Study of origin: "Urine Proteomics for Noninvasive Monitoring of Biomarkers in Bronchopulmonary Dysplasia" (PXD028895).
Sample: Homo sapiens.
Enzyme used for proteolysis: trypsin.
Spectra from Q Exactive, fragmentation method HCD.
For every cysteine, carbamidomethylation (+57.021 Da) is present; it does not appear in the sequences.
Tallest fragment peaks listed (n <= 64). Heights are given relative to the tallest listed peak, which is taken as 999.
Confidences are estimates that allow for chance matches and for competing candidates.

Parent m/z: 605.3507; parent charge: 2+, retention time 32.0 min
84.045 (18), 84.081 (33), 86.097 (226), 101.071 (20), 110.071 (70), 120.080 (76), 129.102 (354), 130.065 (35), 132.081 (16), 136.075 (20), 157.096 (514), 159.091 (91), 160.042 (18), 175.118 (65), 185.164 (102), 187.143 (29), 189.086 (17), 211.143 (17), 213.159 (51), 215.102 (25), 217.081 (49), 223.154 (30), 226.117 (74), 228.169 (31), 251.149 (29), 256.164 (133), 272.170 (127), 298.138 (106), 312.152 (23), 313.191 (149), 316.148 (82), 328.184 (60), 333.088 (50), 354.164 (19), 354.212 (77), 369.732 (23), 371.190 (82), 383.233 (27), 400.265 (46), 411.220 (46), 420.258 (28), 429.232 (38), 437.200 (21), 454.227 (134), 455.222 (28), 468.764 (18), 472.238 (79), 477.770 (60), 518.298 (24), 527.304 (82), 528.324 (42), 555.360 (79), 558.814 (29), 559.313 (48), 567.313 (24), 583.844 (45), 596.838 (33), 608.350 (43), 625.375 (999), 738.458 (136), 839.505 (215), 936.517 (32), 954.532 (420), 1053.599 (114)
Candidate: [Carbamyl]-LVDTLPQKPR (85%)
Modifications: carbamylation on the N-terminus | Formula: C53H92N16O16 | Monoisotopic mass: 1208.6877 Da | Bonds covered: 9 of 9 | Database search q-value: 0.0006 | Source protein: Uteroglobin (SCGB1A1, P11684) | Protein positions: 65-74 | Protein's organism: Homo sapiens
Fragment matches:
ion	m/z
immonium Q-NH3	84.045
immonium K-NH3	84.081
immonium L/I	86.097
immonium Q	101.071
a1	129.102
b1	157.096
y1	175.118
internal DT-CO	189.086
internal LP	211.143
internal VD	215.102
internal DT	217.081
internal PQ	226.117
a2	228.169
b2	256.164
y2	272.170
internal VDT-H2O	298.138
y5++	313.191
internal VDT	316.148
internal PQK	354.212
y6++	369.732
b3	371.190
y3	400.265
y7++	420.258
internal VDTL	429.232
b4-H2O	454.227
y8-H2O++	468.764
b4	472.238
y8++	477.770
b9++	518.298
y9++	527.304
y4	528.324
b5-H2O	567.313
prec-NH3++	596.838
y5-NH3	608.350
y5	625.375
y6	738.458
y7	839.505
y8-H2O	936.517
y8	954.532
y9	1053.599